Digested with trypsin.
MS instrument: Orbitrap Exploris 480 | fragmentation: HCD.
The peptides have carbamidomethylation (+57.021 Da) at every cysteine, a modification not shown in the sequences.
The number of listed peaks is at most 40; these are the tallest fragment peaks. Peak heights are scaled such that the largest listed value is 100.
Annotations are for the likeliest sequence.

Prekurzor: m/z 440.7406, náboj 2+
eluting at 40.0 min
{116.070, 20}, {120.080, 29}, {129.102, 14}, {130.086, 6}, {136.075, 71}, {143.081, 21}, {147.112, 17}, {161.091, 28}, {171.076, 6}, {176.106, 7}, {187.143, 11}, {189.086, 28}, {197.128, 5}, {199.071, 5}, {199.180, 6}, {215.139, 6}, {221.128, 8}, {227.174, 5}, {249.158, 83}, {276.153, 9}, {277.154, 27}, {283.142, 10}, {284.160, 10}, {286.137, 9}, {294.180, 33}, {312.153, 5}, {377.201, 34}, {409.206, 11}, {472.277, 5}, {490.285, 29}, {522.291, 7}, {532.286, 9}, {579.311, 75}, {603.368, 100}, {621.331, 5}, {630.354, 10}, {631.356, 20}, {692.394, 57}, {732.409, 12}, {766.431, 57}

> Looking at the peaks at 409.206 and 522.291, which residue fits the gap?
The gap is 113.085, which matches leucine or isoleucine (L/I), residue mass 113.084.

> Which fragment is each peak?
y1 147.112
y2 294.180
y3 409.206
y4 522.291
y5 579.311
y6 692.394
b2 189.086
b5 472.277
y1-H2O 129.102
y1-NH3 130.086
y2-NH3 277.154
b2-H2O 171.076
b3-H2O 284.160
a2 161.091
internal GID 286.137
imm F 120.080

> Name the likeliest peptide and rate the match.
STIGIDFK, 0.99

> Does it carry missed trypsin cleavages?
Zero missed sites.

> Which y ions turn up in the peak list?
y1, y2, y3, y4, y5 and y6.

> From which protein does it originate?
Ras-related protein Rab-8A (RAB8A, P61006), residues 39 to 46 (other genes whose proteins hold it: 3).

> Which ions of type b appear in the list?
b2 and b5.